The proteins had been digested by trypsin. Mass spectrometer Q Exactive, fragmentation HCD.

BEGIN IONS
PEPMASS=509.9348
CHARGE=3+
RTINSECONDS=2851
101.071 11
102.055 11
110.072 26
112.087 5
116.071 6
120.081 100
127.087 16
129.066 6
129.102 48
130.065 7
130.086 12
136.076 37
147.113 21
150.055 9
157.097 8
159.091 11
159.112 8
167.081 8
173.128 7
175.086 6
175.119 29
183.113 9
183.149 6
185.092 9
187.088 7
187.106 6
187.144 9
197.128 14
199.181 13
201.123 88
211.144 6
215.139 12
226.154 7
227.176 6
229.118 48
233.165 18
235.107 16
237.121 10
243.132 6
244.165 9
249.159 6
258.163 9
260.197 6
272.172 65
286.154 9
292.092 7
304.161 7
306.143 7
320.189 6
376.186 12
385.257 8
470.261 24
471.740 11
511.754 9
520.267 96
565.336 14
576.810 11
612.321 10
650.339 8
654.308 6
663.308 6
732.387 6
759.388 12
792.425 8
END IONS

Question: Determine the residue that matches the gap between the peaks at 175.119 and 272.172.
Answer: The gap amounts to 97.053; the matching residue is proline (P) at residue mass 97.053.

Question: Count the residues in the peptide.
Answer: Its length is 13 residues.

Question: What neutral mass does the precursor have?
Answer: Mass (neutral) 1526.783 Da, computed as (m/z − 1.00728) × 3.

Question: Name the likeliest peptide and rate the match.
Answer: DLFIPSSENPRPR
Conf.: confident, 99%
Next best: none

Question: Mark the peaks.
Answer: 102.055 is immonium E, 112.087 is immonium R-NH3, 120.081 is immonium F, 157.097 is internal-PS-CO, 167.081 is internal-PS-H2O, 175.119 is y1, 183.149 is internal-IP-CO, 185.092 is internal-PS, 201.123 is a2, 211.144 is internal-IP, 229.118 is b2, 272.172 is y2, 320.189 is y5²⁺, 376.186 is b3, 471.740 is y8²⁺, 511.754 is y9-NH3²⁺, 520.267 is y9²⁺, 576.810 is y10²⁺, 650.339 is y11²⁺

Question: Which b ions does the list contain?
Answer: b2 and b3.

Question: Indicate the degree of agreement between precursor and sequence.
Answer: A theoretical m/z of 509.9353 puts the error at -1.0 ppm.

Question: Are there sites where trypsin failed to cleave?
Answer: No missed cleavages.